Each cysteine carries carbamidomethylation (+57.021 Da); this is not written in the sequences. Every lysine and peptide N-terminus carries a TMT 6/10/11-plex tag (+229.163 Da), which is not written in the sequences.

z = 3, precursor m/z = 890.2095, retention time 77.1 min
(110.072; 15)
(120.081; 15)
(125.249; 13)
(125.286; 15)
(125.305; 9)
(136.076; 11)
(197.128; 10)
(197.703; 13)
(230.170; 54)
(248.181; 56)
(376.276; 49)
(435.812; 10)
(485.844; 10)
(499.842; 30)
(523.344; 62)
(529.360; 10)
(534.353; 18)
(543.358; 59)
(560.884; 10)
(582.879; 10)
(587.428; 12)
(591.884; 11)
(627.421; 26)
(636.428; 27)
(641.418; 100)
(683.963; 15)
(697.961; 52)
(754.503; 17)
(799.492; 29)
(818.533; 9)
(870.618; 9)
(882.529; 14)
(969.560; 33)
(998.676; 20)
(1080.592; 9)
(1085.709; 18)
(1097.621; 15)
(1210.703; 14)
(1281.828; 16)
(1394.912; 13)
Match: KLGLQSPVILQSM[+15.9949]YIFK [0.99]
Modifications: oxidation on M13; Molecular formula: C117[13C]12H213N24[15N]3O30S; Intensity explained: 79%; Species: Gadus morhua; Precursor neutral mass: 2667.607 Da
What each peak is:
376.276	y1 +K
523.344	y2 +F
636.428	y3 +I
799.492	y4 +Y
587.428	b1 +K
870.618	b4 +LGL
435.812	b4(2+)
998.676	b5 +Q
499.842	b5(2+)
1085.709	b6 +S
543.358	b6(2+)
591.884	b7(2+) +P
1281.828	b8 +V
641.418	b8(2+)
1394.912	b9 +I
697.961	b9(2+)
754.503	b10(2+) +L
818.533	b11(2+) +Q
882.529	y5-CH4SO
969.560	y6-CH4SO
1097.621	y7-CH4SO
1210.703	y8-CH4SO
534.353	b6-H2O(2+)
582.879	b7-H2O(2+)
197.128	int PV
120.081	imm(F)
136.076	imm(Y)
230.170	cleaved tag

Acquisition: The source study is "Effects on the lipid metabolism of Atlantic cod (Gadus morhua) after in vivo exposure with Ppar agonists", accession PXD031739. The analysed material came from Gadus morhua. Sample conditions: material: liver. Proteins were subjected to digestion with trypsin. Fragment spectra were generated by HCD and measured on Q Exactive.